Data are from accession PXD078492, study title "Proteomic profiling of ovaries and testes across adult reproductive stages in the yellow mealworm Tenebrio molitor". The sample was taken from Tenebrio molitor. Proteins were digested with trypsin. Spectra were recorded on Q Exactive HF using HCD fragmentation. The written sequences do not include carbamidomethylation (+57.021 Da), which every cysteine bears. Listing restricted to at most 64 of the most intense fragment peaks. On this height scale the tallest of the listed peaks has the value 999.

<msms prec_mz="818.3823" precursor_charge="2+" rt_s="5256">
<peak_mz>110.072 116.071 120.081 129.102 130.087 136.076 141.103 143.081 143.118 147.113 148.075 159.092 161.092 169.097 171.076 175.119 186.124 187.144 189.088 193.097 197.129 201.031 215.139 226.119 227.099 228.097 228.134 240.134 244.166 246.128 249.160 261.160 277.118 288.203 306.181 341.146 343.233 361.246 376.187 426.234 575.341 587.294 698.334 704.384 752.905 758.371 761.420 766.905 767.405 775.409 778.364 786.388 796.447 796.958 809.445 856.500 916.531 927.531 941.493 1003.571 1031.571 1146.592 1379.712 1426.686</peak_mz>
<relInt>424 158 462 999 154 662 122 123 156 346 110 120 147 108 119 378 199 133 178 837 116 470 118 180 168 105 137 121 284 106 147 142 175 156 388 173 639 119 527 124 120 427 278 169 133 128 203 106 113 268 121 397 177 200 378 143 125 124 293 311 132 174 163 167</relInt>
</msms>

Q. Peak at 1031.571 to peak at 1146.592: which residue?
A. The interval measures 115.021 and matches aspartate (D), residue mass 115.027.

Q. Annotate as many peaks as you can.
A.
y1 +K 147.11
y3 +TL 361.25
y5 +DV 575.34
y6 +E 704.38
y8 +VI 916.53
y9 +D 1031.57
y10 +D 1146.59
b2 +ST 189.09
y1-H2O 129.10
y1-NH3 130.09
y3-H2O 343.23
b2-H2O 171.08
b3-H2O 228.10
a2 161.09

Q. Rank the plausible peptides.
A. STGDEDDVIEDVTLK
ID confidence: firm, 99%
Runners-up: nothing close

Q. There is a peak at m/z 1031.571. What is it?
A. m/z 1031.571 corresponds to y9, i.e. the last 9 residues (DVIEDVTLK), charge 1+.

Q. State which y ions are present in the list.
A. y1, y3, y5, y6, y8, y9 and y10.